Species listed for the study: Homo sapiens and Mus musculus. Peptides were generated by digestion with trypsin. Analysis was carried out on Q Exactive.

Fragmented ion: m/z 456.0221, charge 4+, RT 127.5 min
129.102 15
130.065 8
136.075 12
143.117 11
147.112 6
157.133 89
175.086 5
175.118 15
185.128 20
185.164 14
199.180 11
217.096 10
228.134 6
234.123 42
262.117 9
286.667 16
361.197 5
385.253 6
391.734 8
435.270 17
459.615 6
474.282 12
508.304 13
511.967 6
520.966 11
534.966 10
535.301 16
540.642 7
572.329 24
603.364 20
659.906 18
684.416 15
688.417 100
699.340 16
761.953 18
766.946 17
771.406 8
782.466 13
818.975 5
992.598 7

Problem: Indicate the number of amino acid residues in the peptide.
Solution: A total of 16 residues.

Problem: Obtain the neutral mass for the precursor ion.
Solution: 1820.059 Da. Working: subtract the proton mass 1.00728 from the m/z, then multiply by 4.

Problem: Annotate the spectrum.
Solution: 175.118 is y1 +R, 435.270 is y3 +FL, 572.329 is y4 +H, 286.667 is y4(2+), 782.466 is y6 +PL, 391.734 is y6(2+), 992.598 is y8 +PL, 603.364 is y10(2+) +GR, 659.906 is y11(2+) +L, 688.417 is y12(2+) +G, 761.953 is y13(2+) +F, 508.304 is y13(3+), 818.975 is y14(2+) +N, 185.128 is b2 +AL, 157.133 is a2, 228.134 is internal LN, 234.123 is internal NF-CO, 262.117 is internal NF

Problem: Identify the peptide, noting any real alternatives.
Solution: ALNFGLGRPLPLHFLR
ID confidence: 99%

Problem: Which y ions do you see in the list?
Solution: y1, y3, y4, y6, y8, y10, y11, y12, y13 and y14.

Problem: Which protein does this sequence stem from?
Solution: G2/mitotic-specific cyclin-B1 (CCNB1, P14635, Homo sapiens), residues 292 to 307.

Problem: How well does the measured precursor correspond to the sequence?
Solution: The computed m/z is 456.0216; the error is therefore +1.1 ppm.

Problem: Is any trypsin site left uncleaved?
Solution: None.